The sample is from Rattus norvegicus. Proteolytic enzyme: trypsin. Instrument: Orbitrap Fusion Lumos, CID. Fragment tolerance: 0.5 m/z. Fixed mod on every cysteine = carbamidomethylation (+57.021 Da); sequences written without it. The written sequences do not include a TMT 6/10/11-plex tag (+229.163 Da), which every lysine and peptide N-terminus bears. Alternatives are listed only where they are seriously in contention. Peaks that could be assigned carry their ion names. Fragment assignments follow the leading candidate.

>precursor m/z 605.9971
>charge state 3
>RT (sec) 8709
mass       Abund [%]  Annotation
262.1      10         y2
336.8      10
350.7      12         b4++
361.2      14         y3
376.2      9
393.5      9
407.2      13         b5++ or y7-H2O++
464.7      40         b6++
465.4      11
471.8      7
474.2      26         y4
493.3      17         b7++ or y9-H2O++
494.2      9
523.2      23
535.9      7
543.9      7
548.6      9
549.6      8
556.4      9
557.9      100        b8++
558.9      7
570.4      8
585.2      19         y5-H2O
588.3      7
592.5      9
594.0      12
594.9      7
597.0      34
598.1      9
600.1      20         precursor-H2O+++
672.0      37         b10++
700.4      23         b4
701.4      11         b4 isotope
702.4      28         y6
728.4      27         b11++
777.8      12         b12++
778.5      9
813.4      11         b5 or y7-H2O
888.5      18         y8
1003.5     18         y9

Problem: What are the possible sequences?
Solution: HLGYLDGEVELVSR [very high]

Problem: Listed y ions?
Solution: y2, y3, y4, y6, y8 and y9.